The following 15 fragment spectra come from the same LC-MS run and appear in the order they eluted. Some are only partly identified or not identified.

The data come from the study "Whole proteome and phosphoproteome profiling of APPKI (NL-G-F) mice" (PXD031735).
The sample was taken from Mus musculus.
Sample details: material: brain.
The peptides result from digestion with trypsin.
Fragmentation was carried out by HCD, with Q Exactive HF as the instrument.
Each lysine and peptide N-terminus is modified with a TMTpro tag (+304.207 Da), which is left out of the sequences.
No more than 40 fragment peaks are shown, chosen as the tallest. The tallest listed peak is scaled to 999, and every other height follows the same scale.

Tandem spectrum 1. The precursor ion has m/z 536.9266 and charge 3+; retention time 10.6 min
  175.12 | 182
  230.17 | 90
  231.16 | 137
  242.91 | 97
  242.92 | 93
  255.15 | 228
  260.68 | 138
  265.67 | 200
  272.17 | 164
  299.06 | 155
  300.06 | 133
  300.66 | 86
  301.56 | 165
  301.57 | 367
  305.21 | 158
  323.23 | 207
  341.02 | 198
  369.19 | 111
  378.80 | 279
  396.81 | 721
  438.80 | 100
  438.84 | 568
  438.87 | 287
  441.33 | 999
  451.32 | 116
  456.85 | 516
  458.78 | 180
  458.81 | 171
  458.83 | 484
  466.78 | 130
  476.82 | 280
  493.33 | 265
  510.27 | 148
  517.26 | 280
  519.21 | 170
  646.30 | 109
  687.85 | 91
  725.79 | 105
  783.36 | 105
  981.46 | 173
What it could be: {"RS[+79.9663]PTHEMNPR": 0.99}
Modified residues: phosphorylation on S2 | Theoretical neutral mass: 1607.7564 Da | Organism: Mus musculus
Ion assignments:
- y1, 175.12
- b1^2, 231.16
- y2-17, 255.15
- b2-98^2, 265.67
- y2, 272.17
- whole tag, 305.21
- y3-17, 369.19
- y4, 517.26
- y5, 646.30
- y6, 783.36
- y8, 981.46

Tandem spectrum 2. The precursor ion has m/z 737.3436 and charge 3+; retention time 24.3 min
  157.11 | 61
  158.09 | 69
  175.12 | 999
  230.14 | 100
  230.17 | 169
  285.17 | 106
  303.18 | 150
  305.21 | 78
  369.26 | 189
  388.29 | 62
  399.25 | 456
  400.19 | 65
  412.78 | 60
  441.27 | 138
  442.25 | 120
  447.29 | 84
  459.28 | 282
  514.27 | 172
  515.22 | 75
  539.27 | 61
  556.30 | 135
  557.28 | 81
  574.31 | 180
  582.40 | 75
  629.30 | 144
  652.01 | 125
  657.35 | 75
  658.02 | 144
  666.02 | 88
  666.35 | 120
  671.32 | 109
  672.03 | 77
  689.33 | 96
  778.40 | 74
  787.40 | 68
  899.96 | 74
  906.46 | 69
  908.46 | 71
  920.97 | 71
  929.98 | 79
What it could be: {"KSS[+79.9663]TS[+79.9663]FDDDAGRR": 0.50, "KSS[+79.9663]T[+79.9663]SFDDDAGRR": 0.30, "KS[+79.9663]STS[+79.9663]FDDDAGRR": 0.05}
Organism: Mus musculus
Ion assignments (top candidate):
- y1-18, 157.11
- y1-17, 158.09
- y1, 175.12
- y4^2, 230.14
- int. AGR, 285.17
- whole tag, 305.21
- b1^2, 369.26
- int. DAGR, 400.19
- b2^2, 412.78
- y4-18, 441.27
- y4-17, 442.25
- b3-98^2, 447.29
- y4, 459.28
- y5-18, 556.30
- y5-17, 557.28
- y5, 574.31
- y6-18, 671.32
- y6, 689.33

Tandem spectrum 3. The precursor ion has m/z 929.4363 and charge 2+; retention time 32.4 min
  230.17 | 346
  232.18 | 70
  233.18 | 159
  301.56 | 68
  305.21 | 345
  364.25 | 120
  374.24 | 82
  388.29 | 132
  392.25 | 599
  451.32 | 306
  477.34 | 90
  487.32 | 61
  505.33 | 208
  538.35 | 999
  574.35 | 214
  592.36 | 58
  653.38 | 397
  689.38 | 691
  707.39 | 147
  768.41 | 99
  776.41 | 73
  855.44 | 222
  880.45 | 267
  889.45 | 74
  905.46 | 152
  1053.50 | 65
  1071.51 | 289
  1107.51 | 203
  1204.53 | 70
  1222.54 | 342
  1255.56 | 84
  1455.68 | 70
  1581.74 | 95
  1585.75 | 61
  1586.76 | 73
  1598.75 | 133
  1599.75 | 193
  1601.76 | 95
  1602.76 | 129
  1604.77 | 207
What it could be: {"SLSDS[+79.9663]ESDDSK": 0.95}
Modified residues: phosphorylation on S5 | Theoretical neutral mass: 1856.8538 Da | Organism: Mus musculus
Ion assignments:
- whole tag, 305.21
- a1, 364.25
- b1, 392.25
- y1, 451.32
- a2, 477.34
- b2-18, 487.32
- b2, 505.33
- y2, 538.35
- b3-18, 574.35
- b3, 592.36
- y3, 653.38
- b4-18, 689.38
- b4, 707.39
- y4, 768.41
- b5-98, 776.41
- y5, 855.44
- precursor-98^2, 880.45
- b6-98, 905.46
- y7-98, 1053.50
- b8-98, 1107.51
- b9-98, 1222.54
- y9-98, 1255.56

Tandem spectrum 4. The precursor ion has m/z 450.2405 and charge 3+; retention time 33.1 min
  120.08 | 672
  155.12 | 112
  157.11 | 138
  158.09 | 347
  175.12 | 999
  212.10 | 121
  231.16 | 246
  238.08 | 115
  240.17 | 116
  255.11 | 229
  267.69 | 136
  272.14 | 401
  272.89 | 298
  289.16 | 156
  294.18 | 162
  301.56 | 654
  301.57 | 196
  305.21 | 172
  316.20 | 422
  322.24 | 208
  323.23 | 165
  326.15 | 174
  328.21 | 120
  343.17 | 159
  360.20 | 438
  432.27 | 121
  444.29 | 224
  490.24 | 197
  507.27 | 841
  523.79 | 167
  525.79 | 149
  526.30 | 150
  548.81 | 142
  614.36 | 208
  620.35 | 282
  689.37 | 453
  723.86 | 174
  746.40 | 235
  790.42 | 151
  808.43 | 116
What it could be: {"RTS[+79.9663]LFANR": 0.85, "RT[+79.9663]SLFANR": 0.15}
Modified residues: phosphorylation on S3 | Theoretical neutral mass: 1347.6985 Da | Organism: Mus musculus
Ion assignments (top candidate):
- imm(F), 120.08
- y1-18, 157.11
- y1-17, 158.09
- y1, 175.12
- b1^2, 231.16
- y2-17, 272.14
- y2, 289.16
- whole tag, 305.21
- b3-98^2, 316.20
- y3-17, 343.17
- y3, 360.20
- y4-17, 490.24
- y4, 507.27
- y5, 620.35
- y6-98, 689.37
- y7-98, 790.42

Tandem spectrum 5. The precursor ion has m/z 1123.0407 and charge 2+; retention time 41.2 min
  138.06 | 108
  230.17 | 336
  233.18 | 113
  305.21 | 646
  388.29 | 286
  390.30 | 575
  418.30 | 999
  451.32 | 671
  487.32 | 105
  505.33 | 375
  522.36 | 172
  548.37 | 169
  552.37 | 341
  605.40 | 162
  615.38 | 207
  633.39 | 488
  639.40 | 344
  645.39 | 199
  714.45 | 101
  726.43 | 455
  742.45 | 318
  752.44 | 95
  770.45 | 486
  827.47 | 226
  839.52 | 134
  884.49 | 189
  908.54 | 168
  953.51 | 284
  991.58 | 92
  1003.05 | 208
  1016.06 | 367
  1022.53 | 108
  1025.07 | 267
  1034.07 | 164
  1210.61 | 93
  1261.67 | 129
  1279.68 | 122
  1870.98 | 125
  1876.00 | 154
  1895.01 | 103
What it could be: {"ISQHGGS[+79.9663]STS[+79.9663]LSSTK": 0.45, "ISQHGGSS[+79.9663]TS[+79.9663]LSSTK": 0.25, "ISQHGGSST[+79.9663]S[+79.9663]LSSTK": 0.20}
Organism: Mus musculus
Ion assignments (top candidate):
- whole tag, 305.21
- a1, 390.30
- b1, 418.30
- y1, 451.32
- b2-18, 487.32
- b2, 505.33
- y2, 552.37
- a3, 605.40
- b3-18, 615.38
- b3, 633.39
- y3, 639.40
- y4, 726.43
- a4, 742.45
- b4-18, 752.44
- b4, 770.45
- b5, 827.47
- y5, 839.52
- b6, 884.49
- y6-98, 908.54
- b7-98, 953.51

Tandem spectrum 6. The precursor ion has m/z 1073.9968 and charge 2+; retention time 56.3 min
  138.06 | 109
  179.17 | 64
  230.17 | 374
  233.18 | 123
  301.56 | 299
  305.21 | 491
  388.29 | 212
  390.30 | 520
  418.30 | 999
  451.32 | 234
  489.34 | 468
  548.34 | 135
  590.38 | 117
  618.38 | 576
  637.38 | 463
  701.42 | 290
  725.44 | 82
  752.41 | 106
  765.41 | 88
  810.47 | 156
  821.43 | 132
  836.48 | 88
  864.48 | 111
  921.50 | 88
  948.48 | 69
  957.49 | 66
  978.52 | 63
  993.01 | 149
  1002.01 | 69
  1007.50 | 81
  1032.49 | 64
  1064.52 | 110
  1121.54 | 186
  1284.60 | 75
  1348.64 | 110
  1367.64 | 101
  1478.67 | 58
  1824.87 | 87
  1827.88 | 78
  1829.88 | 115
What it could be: {"LAEM[+15.9949]YGGGES[+79.9663]DKDA": 0.99}
Modified residues: oxidation on M4 and phosphorylation on S10 | Theoretical neutral mass: 2145.9787 Da | Organism: Mus musculus
Ion assignments:
- whole tag, 305.21
- a1, 390.30
- b1, 418.30
- b2, 489.34
- int. DK, 548.34
- a3, 590.38
- b3, 618.38
- y3, 637.38
- b4-64, 701.42
- y4, 752.41
- b4, 765.41
- y5-98, 821.43
- b5-64, 864.48
- b6-64, 921.50
- b7-64, 978.52
- y7-98, 1007.50
- y8-98, 1064.52
- y9-98, 1121.54
- y10-98, 1284.60

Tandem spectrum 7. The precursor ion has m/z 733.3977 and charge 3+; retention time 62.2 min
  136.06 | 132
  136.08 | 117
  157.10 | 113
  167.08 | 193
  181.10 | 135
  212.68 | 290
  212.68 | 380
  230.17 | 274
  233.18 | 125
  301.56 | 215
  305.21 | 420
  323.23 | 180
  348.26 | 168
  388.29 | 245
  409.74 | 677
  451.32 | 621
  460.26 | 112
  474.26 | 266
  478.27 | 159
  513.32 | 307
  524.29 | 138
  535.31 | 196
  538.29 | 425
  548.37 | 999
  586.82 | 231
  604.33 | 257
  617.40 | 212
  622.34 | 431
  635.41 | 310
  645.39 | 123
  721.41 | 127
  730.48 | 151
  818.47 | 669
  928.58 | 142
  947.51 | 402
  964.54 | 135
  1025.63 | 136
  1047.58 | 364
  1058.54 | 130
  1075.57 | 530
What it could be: {"RLEDEQPPTLS[+79.9663]PK": 0.90, "RLEDEQPPT[+79.9663]LSPK": 0.10}
Modified residues: phosphorylation on S11 | Theoretical neutral mass: 2197.1641 Da | Organism: Mus musculus
Ion assignments (top candidate):
- whole tag, 305.21
- b4^2, 409.74
- y1, 451.32
- b5^2, 474.26
- y7-98^2, 513.32
- b6^2, 538.29
- y2, 548.37
- b7^2, 586.82
- y3-98, 617.40
- y4-98, 730.48
- b4, 818.47
- y6-98, 928.58
- b5, 947.51
- y7-98, 1025.63
- a6, 1047.58
- b6-17, 1058.54
- b6, 1075.57

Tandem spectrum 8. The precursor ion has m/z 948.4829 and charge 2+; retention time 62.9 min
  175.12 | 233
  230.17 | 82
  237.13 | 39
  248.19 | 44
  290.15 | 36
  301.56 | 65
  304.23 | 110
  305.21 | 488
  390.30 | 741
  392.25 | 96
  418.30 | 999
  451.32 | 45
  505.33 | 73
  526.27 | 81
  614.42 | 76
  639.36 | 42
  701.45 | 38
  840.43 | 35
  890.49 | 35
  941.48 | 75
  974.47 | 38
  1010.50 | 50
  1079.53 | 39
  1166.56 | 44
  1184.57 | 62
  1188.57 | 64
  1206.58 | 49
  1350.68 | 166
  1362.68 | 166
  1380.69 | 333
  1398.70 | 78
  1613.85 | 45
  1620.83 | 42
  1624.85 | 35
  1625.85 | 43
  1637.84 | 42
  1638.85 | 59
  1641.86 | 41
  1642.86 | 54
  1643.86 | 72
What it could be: {"LPVSSS[+79.9663]TSNLHVDR": 0.75, "LPVSS[+79.9663]STSNLHVDR": 0.20}
Organism: Mus musculus
Ion assignments (top candidate):
- y1, 175.12
- int. HV, 237.13
- y2, 290.15
- whole tag, 305.21
- a1, 390.30
- b1, 418.30
- y4, 526.27
- b3, 614.42
- y5, 639.36
- b4, 701.45
- y7, 840.43
- y8, 941.48
- y9-98, 1010.50
- y11-98, 1184.57
- y13-98, 1380.69

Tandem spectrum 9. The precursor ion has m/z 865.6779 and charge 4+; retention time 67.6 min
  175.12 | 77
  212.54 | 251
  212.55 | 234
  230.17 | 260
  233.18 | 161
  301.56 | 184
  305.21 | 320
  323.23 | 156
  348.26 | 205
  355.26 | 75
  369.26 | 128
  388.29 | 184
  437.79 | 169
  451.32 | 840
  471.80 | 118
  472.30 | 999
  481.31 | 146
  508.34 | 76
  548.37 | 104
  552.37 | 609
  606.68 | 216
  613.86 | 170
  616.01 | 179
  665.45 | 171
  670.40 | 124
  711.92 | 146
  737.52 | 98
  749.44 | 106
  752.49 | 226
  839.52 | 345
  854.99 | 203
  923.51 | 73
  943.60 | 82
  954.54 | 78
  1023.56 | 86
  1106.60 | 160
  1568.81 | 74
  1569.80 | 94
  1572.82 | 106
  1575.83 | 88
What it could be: {"KHS[+79.9663]PGEITGPGGHFM[+15.9949]TS[+79.9663]DSSLTK": 0.90, "KHS[+79.9663]PGEITGPGGHFM[+15.9949]T[+79.9663]SDSSLTK": 0.10}
Modified residues: phosphorylation on S3, oxidation on M15 and phosphorylation on S17 | Theoretical neutral mass: 3458.6764 Da | Organism: Mus musculus
Ion assignments (top candidate):
- whole tag, 305.21
- b1^2, 369.26
- b2^2, 437.79
- y1, 451.32
- b3-98^2, 472.30
- y2, 552.37
- b6-98^2, 613.86
- y3, 665.45
- b7-98^2, 670.40
- b1, 737.52
- b9-98^2, 749.44
- y4, 752.49
- y5, 839.52
- b12-98^2, 854.99
- b13-98^2, 923.51
- b3-98, 943.60
- y6, 954.54
- b3-18, 1023.56

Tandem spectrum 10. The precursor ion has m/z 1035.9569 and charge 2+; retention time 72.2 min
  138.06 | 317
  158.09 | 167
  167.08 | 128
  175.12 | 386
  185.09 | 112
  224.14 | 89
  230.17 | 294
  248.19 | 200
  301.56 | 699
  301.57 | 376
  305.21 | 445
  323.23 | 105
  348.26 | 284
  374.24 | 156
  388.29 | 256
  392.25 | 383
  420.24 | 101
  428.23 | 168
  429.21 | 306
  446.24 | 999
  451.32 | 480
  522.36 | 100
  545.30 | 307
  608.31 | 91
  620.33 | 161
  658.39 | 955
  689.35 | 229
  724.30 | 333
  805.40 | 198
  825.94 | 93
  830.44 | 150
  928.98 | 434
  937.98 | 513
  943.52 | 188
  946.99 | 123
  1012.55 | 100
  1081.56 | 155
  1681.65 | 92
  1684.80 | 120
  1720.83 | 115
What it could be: {"SGGNS[+79.9663]SSS[+79.9663]LGDIVPSSR": 0.55, "SGGNSSS[+79.9663]S[+79.9663]LGDIVPSSR": 0.15, "SGGNSS[+79.9663]SS[+79.9663]LGDIVPSSR": 0.10, "SGGNS[+79.9663]SS[+79.9663]SLGDIVPSSR": 0.10}
Organism: Mus musculus
Ion assignments (top candidate):
- y1-17, 158.09
- int. PS-18, 167.08
- y1, 175.12
- int. PS, 185.09
- whole tag, 305.21
- b1, 392.25
- y4-18, 428.23
- y4-17, 429.21
- y4, 446.24
- y5, 545.30
- b4, 620.33
- y6, 658.39
- b5-98, 689.35
- y8, 830.44
- y9, 943.52
- y10-98, 1012.55

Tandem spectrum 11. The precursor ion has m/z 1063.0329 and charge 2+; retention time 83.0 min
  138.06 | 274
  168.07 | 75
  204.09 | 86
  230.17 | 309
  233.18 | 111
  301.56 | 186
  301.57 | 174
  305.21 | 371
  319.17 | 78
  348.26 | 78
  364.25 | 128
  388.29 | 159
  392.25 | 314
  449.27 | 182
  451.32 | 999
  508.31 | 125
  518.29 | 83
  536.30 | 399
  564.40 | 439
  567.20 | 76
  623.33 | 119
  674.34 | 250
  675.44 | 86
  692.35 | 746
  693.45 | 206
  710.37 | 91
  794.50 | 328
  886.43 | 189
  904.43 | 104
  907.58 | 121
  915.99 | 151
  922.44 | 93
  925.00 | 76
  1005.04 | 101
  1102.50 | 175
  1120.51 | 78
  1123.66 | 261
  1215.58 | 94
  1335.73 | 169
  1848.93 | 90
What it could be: {"SGSSS[+79.9663]PDSEITELK": 0.95}
Modified residues: phosphorylation on S5 | Theoretical neutral mass: 2124.0485 Da | Organism: Mus musculus
Ion assignments:
- whole tag, 305.21
- a1, 364.25
- b1, 392.25
- b2, 449.27
- y1, 451.32
- a3, 508.31
- b3-18, 518.29
- b3, 536.30
- y2, 564.40
- b4, 623.33
- y3-18, 675.44
- b5-98, 692.35
- y3, 693.45
- y4, 794.50
- b7-98, 904.43
- y5, 907.58
- b9-98, 1120.51
- y7, 1123.66
- y9, 1335.73

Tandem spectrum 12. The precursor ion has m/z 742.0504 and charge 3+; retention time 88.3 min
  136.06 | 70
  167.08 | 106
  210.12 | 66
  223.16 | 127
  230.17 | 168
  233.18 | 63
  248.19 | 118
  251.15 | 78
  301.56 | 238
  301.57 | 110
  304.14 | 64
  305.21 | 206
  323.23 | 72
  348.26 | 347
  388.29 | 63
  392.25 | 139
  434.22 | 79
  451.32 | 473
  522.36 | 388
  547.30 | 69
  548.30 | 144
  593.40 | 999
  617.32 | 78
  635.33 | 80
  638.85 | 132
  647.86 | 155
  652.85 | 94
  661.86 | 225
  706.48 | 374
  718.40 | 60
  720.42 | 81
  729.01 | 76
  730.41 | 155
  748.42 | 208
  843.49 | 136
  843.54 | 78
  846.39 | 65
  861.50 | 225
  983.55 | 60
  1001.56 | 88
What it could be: {"SSS[+79.9663]SLLAS[+79.9663]PSHIAAK": 0.40, "SSSS[+79.9663]LLAS[+79.9663]PSHIAAK": 0.20, "SS[+79.9663]SSLLAS[+79.9663]PSHIAAK": 0.15, "SSS[+79.9663]SLLASPS[+79.9663]HIAAK": 0.10}
Organism: Mus musculus
Ion assignments (top candidate):
- int. HI-28, 223.16
- int. HI, 251.15
- whole tag, 305.21
- b1, 392.25
- y1, 451.32
- y2, 522.36
- b3-98, 548.30
- y3, 593.40
- b4-98, 635.33
- y4, 706.48
- b5-98, 748.42
- y5, 843.54
- b5, 846.39
- b6-98, 861.50

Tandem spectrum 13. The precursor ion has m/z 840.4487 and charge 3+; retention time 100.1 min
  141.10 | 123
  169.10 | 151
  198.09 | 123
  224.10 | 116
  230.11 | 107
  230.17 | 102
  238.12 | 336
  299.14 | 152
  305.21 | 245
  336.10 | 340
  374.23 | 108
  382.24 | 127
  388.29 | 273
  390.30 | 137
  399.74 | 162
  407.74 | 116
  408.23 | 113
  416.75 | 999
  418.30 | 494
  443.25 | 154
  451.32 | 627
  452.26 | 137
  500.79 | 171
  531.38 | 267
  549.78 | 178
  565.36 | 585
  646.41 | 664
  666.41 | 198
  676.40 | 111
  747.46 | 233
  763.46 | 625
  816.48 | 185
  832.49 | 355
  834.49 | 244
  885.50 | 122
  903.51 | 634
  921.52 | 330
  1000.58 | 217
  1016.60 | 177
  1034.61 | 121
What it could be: {"ILDTSSLTQSAPAS[+79.9663]PTNK": 0.99}
Modified residues: phosphorylation on S14 | Theoretical neutral mass: 2518.3177 Da | Organism: Mus musculus
Ion assignments:
- int. AP-28, 141.10
- int. AP, 169.10
- int. TQ, 230.11
- whole tag, 305.21
- int. PAS[+79.9663], 336.10
- y4^2, 382.24
- a1, 390.30
- y5-98^2, 416.75
- b1, 418.30
- y1, 451.32
- y6-98^2, 452.26
- y7-98^2, 500.79
- b2, 531.38
- y7^2, 549.78
- y2, 565.36
- b3, 646.41
- y3, 666.41
- b4, 747.46
- y4, 763.46
- b5-18, 816.48
- y5-98, 832.49
- b5, 834.49
- b6-18, 903.51
- b6, 921.52
- y7-98, 1000.58
- b7-18, 1016.60
- b7, 1034.61

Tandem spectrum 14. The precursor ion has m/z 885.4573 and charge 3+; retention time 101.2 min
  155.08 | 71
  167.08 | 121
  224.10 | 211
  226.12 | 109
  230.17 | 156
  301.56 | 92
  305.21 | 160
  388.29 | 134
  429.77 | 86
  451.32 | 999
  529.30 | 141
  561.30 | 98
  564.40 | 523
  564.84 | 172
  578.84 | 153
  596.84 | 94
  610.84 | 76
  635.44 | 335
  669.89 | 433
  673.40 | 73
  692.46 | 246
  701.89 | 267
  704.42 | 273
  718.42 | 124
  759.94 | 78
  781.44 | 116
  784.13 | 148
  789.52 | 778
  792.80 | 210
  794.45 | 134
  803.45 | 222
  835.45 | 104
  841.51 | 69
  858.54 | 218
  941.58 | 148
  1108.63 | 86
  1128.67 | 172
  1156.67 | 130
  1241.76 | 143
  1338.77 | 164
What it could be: {"M[+15.9949]ERPSISVIS[+79.9663]PTS[+79.9663]PGALK": 0.98}
Modified residues: oxidation on M1, phosphorylation on S10 and phosphorylation on S13 | Theoretical neutral mass: 2653.3449 Da | Organism: Mus musculus
Ion assignments:
- int. PG, 155.08
- int. PGA, 226.12
- whole tag, 305.21
- y6-98^2, 429.77
- y1, 451.32
- b7^2, 561.30
- y2, 564.40
- b8^2, 610.84
- y3, 635.44
- b3-64, 673.40
- y4, 692.46
- b10-98^2, 701.89
- y5, 789.52
- y6-98, 858.54
- b8-64, 1156.67

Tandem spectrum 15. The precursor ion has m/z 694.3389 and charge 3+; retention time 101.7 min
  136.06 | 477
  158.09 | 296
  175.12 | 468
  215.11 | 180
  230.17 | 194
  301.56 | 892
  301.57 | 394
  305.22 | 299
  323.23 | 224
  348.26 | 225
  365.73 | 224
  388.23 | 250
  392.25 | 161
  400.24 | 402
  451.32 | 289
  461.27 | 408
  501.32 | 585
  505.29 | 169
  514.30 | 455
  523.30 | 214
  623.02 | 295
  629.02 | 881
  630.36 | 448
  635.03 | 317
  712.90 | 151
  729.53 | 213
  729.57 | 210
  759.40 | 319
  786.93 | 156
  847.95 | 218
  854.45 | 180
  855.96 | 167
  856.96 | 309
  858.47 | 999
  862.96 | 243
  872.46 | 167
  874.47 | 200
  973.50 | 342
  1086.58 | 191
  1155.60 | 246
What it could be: {"SS[+79.9663]IRS[+79.9663]IDVEELGVGR": 0.98}
Modified residues: phosphorylation on S2 and phosphorylation on S5 | Theoretical neutral mass: 2079.9928 Da | Organism: Mus musculus
Ion assignments:
- y1-17, 158.09
- y1, 175.12
- y2-17, 215.11
- whole tag, 305.22
- b4-98^2, 365.73
- y4, 388.23
- b1, 392.25
- b2-98, 461.27
- y5, 501.32
- y6, 630.36
- y13-98^2, 712.90
- y7, 759.40
- y8, 858.47
- y9, 973.50
- y10, 1086.58
- y11-98, 1155.60